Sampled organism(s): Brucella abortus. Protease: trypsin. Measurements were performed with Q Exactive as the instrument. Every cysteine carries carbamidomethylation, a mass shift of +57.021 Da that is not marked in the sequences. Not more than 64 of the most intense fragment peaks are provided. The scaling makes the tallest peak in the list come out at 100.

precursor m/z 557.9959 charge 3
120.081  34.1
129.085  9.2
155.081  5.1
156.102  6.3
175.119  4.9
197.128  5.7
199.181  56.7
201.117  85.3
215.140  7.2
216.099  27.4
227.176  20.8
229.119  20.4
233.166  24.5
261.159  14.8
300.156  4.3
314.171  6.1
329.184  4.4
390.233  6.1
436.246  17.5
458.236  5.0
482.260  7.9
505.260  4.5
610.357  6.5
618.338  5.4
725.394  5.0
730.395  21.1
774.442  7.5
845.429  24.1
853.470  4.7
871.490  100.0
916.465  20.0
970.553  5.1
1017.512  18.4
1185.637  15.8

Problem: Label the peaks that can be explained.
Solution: 390.23 is y3 +KDK; 505.26 is y4 +D; 618.34 is y5 +L; 774.44 is y7 +GV; 871.49 is y8 +P; 436.25 is y8++; 970.55 is y9 +V; 1185.64 is y11 +TN; 227.18 is b2 +LL; 853.47 is y8-H2O; 199.18 is a2; 155.08 is internal PG; 197.13 is internal VP; 215.14 is internal LT; 216.10 is internal TN; 229.12 is internal LD; 233.17 is internal LF-CO; 261.16 is internal LF; 329.18 is internal LTN; 482.26 is internal PGVLD; 610.36 is internal PGVLDK; 120.08 is imm. F

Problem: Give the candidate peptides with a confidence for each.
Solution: LLFLTNVPGVLDKDK (0.99)

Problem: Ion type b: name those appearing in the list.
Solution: b2.